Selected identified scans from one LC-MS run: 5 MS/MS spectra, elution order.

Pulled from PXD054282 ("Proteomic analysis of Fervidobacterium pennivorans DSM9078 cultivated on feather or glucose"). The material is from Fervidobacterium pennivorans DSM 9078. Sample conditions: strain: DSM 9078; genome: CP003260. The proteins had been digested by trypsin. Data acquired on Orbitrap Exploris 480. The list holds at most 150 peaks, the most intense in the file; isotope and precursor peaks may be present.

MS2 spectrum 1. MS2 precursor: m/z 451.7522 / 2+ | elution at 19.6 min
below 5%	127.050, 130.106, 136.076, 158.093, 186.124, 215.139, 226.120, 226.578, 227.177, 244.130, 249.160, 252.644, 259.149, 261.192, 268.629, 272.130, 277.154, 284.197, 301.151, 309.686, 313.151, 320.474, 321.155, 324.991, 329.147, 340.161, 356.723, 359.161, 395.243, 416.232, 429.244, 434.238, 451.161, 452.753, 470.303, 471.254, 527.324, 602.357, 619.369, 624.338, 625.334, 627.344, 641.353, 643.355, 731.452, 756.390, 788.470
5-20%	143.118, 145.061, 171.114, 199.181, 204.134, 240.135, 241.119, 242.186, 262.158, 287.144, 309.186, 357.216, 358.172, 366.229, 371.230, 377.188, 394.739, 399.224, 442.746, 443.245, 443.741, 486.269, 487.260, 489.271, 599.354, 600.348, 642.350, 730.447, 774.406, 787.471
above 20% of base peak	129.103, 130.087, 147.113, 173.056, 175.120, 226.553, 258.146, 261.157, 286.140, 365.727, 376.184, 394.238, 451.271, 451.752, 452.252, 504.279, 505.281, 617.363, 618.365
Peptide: N[+0.9840]GLIKDGGK (0.99)
Mass error: +3.3 ppm; Residues whose order the peaks leave open: none
Marked peaks:
- 129.103: y1-H2O
- 130.087: y1-NH3
- 130.106: y1-H2O isotope
- 143.118: int. GL-CO
- 145.061: a2
- 147.113: y1
- 171.114: int. GL
- 173.056: b2
- 186.124: y2-H2O
- 199.181: int. LI-CO
- 204.134: y2
- 227.177: int. LI
- 242.186: int. IK
- 244.130: y3-NH3
- 252.644: y5++
- 258.146: a3
- 259.149: a3 isotope
- 261.157: y3
- 262.158: y3 isotope
- 284.197: int. GLI
- 286.140: b3
- 287.144: b3 isotope
- 301.151: int. KDG
- 309.186: y6++
- 309.686: y6++ isotope
- 356.723: y7-H2O++
- 357.216: y7-NH3++
- 358.172: y4-H2O
- 359.161: y4-NH3
- 365.727: y7++
- 366.229: y7++ isotope
- 371.230: a4
- 376.184: y4
- 377.188: y4 isotope
- 394.238: y8++
- 394.739: y8++ isotope
- 395.243: y8++ 2nd isotope
- 399.224: b4
- 442.746: precursor-H2O++
- 443.245: precursor-H2O++ isotope
- 451.752: precursor++
- 452.252: precursor++ isotope
- 452.753: precursor++ 2nd isotope
- 486.269: y5-H2O
- 504.279: y5
- 505.281: y5 isotope
- 527.324: b5
- 599.354: y6-H2O
- 617.363: y6
- 618.365: y6 isotope
- 619.369: y6 2nd isotope
- 624.338: b6-H2O
- 642.350: b6
- 643.355: b6 isotope
- 730.447: y7
- 731.452: y7 isotope
- 756.390: b8
- 787.471: y8
- 788.470: y8 isotope

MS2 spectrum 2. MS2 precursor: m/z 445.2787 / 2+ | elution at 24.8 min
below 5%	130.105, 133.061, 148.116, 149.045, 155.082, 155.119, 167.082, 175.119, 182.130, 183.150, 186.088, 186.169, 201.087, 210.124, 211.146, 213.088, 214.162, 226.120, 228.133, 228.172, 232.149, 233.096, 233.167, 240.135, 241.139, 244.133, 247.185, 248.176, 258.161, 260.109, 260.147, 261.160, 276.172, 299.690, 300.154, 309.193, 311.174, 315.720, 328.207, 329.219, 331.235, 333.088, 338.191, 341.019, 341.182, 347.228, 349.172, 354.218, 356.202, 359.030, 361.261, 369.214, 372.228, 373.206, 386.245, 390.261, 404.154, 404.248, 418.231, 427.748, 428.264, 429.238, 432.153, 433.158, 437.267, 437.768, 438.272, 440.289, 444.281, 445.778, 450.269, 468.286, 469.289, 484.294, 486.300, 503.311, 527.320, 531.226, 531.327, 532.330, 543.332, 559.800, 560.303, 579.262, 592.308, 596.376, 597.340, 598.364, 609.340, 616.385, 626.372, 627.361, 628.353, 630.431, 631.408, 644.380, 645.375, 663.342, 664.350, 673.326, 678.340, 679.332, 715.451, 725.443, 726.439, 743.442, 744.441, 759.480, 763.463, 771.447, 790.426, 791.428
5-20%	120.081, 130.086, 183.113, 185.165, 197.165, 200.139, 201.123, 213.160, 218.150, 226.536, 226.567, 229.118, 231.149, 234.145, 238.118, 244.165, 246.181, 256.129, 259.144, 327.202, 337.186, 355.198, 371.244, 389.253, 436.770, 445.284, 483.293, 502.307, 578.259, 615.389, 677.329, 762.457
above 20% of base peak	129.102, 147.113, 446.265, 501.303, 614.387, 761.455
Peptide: KFLPGTVK (0.99)
Mass error: -0.5 ppm; Protein's organism: Fervidobacterium pennivorans; Residues whose order the peaks leave open: none
Marked peaks:
- 120.081: Imm-F
- 129.102: y1-H2O
- 130.086: y1-NH3
- 130.105: y1-H2O isotope
- 147.113: y1
- 148.116: y1 isotope
- 155.082: int. PG
- 183.113: int. TV-H2O
- 183.150: int. LP-CO
- 201.123: int. TV
- 211.146: int. LP
- 228.172: y2-H2O
- 233.167: int. FL-CO
- 238.118: int. PGT-H2O
- 246.181: y2
- 247.185: y2 isotope
- 248.176: a2
- 256.129: int. PGT
- 258.161: b2-H2O
- 259.144: b2-NH3
- 260.147: b2-NH3 isotope
- 261.160: int. FL
- 276.172: b2
- 329.219: y3-H2O
- 347.228: y3
- 355.198: int. PGTV
- 356.202: int. PGTV isotope
- 361.261: a3
- 369.214: int. LPGT
- 371.244: b3-H2O
- 372.228: b7++
- 386.245: y4-H2O
- 389.253: b3
- 404.248: y4
- 436.770: precursor-NH3++
- 437.267: precursor-NH3++ isotope
- 437.768: precursor-NH3++ 2nd isotope
- 438.272: precursor-NH3++ 3rd isotope
- 483.293: y5-H2O
- 484.294: y5-H2O isotope
- 486.300: b4
- 501.303: y5
- 502.307: y5 isotope
- 503.311: y5 2nd isotope
- 543.332: b5
- 596.376: y6-H2O
- 614.387: y6
- 615.389: y6 isotope
- 616.385: a6
- 626.372: b6-H2O
- 644.380: b6
- 715.451: a7
- 725.443: b7-H2O
- 743.442: b7
- 744.441: b7 isotope
- 761.455: y7
- 762.457: y7 isotope
- 763.463: y7 2nd isotope

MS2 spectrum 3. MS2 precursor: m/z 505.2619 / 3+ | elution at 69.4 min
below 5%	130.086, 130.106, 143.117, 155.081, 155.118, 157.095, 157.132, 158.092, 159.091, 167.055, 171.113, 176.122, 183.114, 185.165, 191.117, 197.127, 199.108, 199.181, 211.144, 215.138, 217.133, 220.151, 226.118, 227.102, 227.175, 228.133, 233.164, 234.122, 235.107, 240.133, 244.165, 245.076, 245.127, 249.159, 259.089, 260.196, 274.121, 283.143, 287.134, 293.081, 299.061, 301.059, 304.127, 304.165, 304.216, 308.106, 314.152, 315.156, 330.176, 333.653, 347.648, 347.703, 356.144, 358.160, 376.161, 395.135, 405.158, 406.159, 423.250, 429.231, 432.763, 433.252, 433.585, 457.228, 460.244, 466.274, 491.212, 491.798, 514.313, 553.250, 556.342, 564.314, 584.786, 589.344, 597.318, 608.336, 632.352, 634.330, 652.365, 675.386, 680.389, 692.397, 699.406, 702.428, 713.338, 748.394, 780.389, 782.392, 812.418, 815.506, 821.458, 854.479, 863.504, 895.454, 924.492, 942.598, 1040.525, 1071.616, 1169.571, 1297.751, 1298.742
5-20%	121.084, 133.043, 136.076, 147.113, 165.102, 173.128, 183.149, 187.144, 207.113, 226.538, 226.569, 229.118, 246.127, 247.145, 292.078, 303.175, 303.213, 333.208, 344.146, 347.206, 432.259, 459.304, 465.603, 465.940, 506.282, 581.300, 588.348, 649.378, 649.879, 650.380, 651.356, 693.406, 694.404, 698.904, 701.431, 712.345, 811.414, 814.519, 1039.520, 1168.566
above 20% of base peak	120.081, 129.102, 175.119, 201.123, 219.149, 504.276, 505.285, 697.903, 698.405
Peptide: VFVEDLVMYDKR (0.99)
Mass error: -0.5 ppm; Protein's organism: Fervidobacterium pennivorans; Residues whose order the peaks leave open: V1-F2, Y9-D10
Marked peaks:
- 120.081: Imm-F
- 121.084: Imm-F isotope
- 136.076: Imm-Y
- 158.092: y1-NH3
- 175.119: y1
- 176.122: y1 isotope
- 219.149: a2
- 220.151: a2 isotope
- 247.145: b2
- 303.213: y2
- 304.216: y2 isotope
- 344.146: int. VED
- 358.160: int. EDL
- 457.228: int. VEDL
- 491.212: int. FVED
- 581.300: y4
- 584.786: y9++
- 634.330: y10++
- 712.345: y5
- 811.414: y6
- 812.418: y6 isotope
- 924.492: y7
- 1039.520: y8
- 1040.525: y8 isotope
- 1168.566: y9
- 1169.571: y9 isotope

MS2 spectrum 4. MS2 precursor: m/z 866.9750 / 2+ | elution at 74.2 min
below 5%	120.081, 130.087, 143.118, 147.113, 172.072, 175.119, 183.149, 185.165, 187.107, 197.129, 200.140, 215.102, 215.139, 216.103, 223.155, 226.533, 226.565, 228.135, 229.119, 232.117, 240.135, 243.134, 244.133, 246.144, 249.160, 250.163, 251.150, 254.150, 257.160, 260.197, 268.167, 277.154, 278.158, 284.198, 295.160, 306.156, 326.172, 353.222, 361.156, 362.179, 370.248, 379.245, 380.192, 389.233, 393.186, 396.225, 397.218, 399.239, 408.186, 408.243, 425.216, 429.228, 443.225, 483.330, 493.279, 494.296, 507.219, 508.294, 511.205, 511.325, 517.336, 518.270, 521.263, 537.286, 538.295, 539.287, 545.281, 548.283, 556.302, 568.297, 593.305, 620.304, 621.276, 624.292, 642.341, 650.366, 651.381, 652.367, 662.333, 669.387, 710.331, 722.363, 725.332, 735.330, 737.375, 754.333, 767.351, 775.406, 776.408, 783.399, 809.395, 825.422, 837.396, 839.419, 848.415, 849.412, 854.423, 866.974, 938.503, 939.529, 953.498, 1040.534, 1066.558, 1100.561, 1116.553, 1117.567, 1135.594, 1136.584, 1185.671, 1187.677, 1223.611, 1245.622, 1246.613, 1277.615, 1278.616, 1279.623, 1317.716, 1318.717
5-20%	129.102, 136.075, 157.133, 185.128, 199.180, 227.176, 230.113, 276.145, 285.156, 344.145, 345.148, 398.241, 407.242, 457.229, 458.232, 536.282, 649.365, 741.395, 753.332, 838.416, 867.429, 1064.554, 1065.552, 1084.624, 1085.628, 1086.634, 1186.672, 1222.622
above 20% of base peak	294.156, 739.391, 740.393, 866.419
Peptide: IIGNISAPIDPPPIC[+57.0215]R (0.99)
Mass error: +0.7 ppm; Protein's organism: Fervidobacterium pennivorans; Residues whose order the peaks leave open: P8-I9, P13-C15
Marked peaks:
- 175.119: y1
- 199.180: a2
- 227.176: b2
- 284.198: b3
- 285.156: int. IGN
- 326.172: int. PID
- 398.241: b4
- 483.330: a5
- 494.296: b5-NH3
- 511.325: b5
- 545.281: y4
- 568.297: y10++
- 642.341: y5
- 651.381: b7-H2O
- 652.367: b7-NH3
- 669.387: b7
- 722.363: y6-NH3
- 739.391: y6
- 740.393: y6 isotope
- 741.395: y6 2nd isotope
- 837.396: y7-NH3
- 854.423: y7
- 866.974: precursor++
- 1064.554: y9
- 1065.552: y9 isotope
- 1066.558: y9 2nd isotope
- 1135.594: y10
- 1222.622: y11
- 1317.716: y12-H2O
- 1318.717: y12-H2O isotope

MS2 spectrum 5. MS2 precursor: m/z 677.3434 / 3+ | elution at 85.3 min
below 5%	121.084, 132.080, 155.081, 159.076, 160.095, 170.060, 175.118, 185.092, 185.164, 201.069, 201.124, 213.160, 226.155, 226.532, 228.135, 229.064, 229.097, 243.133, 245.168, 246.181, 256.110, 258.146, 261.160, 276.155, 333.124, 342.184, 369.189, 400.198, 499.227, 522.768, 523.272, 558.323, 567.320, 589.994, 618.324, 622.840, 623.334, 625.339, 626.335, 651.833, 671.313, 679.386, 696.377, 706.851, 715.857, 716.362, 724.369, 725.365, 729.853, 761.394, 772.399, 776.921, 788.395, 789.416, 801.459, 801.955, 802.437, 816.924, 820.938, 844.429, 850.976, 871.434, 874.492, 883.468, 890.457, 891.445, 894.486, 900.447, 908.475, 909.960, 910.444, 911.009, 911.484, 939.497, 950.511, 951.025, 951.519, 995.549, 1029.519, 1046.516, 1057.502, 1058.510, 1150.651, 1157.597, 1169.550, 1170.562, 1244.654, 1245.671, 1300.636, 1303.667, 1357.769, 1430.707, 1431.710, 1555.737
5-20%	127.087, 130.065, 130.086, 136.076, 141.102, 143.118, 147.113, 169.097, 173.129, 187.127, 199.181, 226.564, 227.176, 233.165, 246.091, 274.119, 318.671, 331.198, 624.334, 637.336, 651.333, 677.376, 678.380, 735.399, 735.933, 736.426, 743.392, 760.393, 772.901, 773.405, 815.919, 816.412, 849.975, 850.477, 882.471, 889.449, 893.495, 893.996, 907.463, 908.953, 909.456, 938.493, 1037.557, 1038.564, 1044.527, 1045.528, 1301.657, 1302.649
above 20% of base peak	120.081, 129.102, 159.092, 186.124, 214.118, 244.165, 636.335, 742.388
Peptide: NVWSIEGSLHFW[+15.9949]NLSPK (0.90)
Mass error: +1.3 ppm; Protein's organism: Fervidobacterium pennivorans; Residues whose order the peaks leave open: N1-V2, G7-L9, N13-L14
Marked peaks:
- 120.081: Imm-F
- 121.084: Imm-F isotope
- 129.102: y1-H2O
- 130.086: y1-NH3
- 147.113: y1
- 159.092: Imm-W
- 160.095: Imm-W isotope
- 173.129: int. SI-CO
- 185.092: int. SP
- 186.124: a2
- 187.127: a2 isotope
- 201.124: int. SI
- 214.118: b2
- 226.155: y2-H2O
- 228.135: int. NL
- 243.133: int. IE
- 244.165: y2
- 245.168: y2 isotope
- 256.110: int. WS-H2O
- 258.146: int. GSL
- 274.119: int. WS
- 331.198: y3
- 400.198: b3
- 522.768: y8++
- 523.272: y8++ isotope
- 558.323: y5
- 651.333: y11++
- 651.833: y11++ isotope
- 706.851: y12-H2O++
- 715.857: y12++
- 716.362: y12++ isotope
- 742.388: y6-H2O
- 743.392: y6-H2O isotope
- 760.393: y6
- 761.394: y6 isotope
- 772.399: y13++
- 815.919: y14++
- 889.449: y7-H2O
- 890.457: y7-H2O isotope
- 900.447: y15-NH3++
- 907.463: y7
- 908.475: y7 isotope
- 908.953: y15++
- 909.456: y15++ isotope
- 909.960: y15++ 2nd isotope
- 1044.527: y8
- 1045.528: y8 isotope
- 1301.657: y11
- 1430.707: y12
- 1431.710: y12 isotope